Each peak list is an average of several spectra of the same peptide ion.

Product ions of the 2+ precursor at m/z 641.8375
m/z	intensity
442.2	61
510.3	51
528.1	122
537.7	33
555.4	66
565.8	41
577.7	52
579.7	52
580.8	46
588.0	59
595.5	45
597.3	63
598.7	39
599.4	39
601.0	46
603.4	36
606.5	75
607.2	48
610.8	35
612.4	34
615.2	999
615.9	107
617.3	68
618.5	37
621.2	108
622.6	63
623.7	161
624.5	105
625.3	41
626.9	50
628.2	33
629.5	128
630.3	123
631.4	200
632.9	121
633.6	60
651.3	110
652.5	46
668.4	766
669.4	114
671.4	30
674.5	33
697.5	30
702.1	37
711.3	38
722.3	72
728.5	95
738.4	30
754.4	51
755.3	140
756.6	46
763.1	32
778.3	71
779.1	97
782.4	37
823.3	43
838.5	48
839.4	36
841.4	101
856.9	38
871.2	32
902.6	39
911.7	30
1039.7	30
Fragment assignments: 528.1 is y4, 615.2 is y5 +S, 728.5 is y6 +L, 841.4 is y7 +L, 442.2 is b4, 555.4 is b5 +L, 668.4 is b6 +L, 755.3 is b7 +S, 902.6 is b8 +F, 597.3 is y5-H2O, 711.3 is y6-NH3, 651.3 is b6-NH3, 738.4 is b7-NH3, 632.9 is precursor-H2O^2, 669.4 is b6 iso1
Likeliest peptide: VENVLLSFNTF
Reliability: high, 99%
Modified residues: none; Intensity explained: 50%; Cleavages seen: 5 of 10; Protein: Serine/threonine-protein kinase ppk29 (ppk29, Q9USS2); Position in protein: 166-176

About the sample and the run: In terms of species, the sample is from Schizosaccharomyces pombe. MS/MS fragmentation: CID. Fragment tolerance: 0.5 m/z.